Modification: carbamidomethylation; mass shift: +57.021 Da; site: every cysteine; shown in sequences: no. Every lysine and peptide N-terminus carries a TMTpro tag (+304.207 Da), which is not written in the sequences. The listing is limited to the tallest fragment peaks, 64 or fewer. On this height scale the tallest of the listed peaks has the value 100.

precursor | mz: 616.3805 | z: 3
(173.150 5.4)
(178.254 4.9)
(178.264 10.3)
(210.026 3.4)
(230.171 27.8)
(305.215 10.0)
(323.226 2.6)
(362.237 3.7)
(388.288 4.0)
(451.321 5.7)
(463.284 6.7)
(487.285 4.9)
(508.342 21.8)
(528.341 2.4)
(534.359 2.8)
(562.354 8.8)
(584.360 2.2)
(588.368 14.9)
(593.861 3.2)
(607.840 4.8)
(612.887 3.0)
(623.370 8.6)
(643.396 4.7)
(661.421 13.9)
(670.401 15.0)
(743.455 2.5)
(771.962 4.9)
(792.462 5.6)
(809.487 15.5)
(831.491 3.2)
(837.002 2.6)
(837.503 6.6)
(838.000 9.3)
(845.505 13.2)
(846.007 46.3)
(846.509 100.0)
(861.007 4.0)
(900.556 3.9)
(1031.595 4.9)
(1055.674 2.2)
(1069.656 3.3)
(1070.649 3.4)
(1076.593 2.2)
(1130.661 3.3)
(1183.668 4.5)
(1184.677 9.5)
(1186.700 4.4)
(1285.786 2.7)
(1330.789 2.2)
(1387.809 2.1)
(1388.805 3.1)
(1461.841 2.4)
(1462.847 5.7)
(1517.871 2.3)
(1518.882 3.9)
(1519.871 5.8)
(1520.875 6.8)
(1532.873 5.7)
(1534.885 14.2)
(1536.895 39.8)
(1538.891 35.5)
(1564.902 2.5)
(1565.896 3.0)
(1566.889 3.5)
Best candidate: GTVVMKDGK
Confidence in the match: high
Chemical formula: C63[13C]21H146N14[15N]6O22S
Calculated mass: 1846.1168 Da
Mass error: +1.6 ppm
Explained intensity: 21%
Bond coverage: 8 of 8
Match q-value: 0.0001
Protein match: NAD(P) transhydrogenase, mitochondrial (Nnt, Q61941)
Stretches of unproven order: none
Assigned peaks: y2 at 508.342, b7(2+) at 670.401, b4 at 661.421, whole tag at 305.215, b3 at 562.354, y3 at 623.370, b2 at 463.284, y1 at 451.321, b5 at 792.462, y6(2+) at 643.396, b1 at 362.237, y5(2+) at 593.861, b6(2+) at 612.887, a3 at 534.359, y6 at 1285.786, y8(2+) at 743.455, y4(2+) at 528.341, y4 at 1055.674

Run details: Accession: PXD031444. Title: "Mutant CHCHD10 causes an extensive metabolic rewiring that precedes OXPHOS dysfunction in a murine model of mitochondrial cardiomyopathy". Species: Mus musculus. Experimental condition: material: heart. The proteins had been digested by trypsin. Fragmentation: HCD; instrument: Orbitrap Fusion Lumos.